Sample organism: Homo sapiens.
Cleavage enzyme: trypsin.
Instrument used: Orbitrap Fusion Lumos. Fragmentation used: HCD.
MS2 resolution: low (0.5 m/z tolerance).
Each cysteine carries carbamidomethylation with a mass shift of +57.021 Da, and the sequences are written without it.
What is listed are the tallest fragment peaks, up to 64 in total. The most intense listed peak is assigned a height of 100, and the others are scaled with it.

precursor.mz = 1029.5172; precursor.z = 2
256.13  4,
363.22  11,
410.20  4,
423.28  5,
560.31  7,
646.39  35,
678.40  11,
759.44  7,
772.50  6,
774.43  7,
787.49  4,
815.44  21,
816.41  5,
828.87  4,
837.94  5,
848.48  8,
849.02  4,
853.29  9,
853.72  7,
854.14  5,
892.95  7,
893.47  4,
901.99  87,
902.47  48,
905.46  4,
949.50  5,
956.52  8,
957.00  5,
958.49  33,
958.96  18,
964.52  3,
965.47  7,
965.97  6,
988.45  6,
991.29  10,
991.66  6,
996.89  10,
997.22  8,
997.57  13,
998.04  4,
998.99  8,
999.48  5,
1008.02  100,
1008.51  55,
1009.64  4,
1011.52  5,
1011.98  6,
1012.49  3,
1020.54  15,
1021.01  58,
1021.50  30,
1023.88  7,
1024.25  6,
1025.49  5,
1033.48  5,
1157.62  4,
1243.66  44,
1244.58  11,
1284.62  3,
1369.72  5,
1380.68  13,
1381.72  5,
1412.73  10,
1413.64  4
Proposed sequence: (carb)-VLPGMHHPIQMKPADSEK (good)
Modifications: carbamylation on the N-terminus
Calculated monoisotopic mass: 2057.0187 Da
Precursor error: +0.6 ppm
Explained intensity: 46%
Backbone bonds with an ion: 13 of 17
Protein's organism: Homo sapiens
Observed mass: 2057.020 Da
Assigned peaks: 363.22 [y3+] | 646.39 [y6+] | 774.43 [y7+] | 905.46 [y8+] | 1033.48 [y9+] | 1243.66 [y11+] | 1380.68 [y12+] | 759.44 [y13++] | 853.29 [y15++] | 901.99 [y16++] | 958.49 [y17++] | 256.13 [b2+] | 410.20 [b4+] | 678.40 [b6+] | 815.44 [b7+] | 1284.62 [b11+] | 1412.73 [b12+] | 956.52 [b17++] | 787.49 [a7+] | 997.57 [a9+] | 1020.54 [parent-H2O++] | 1021.50 [parent-NH3++] | 816.41 [b7+ 13C] | 1244.58 [y11+ 13C] | 1381.72 [y12+ 13C] | 1413.64 [b12+ 13C]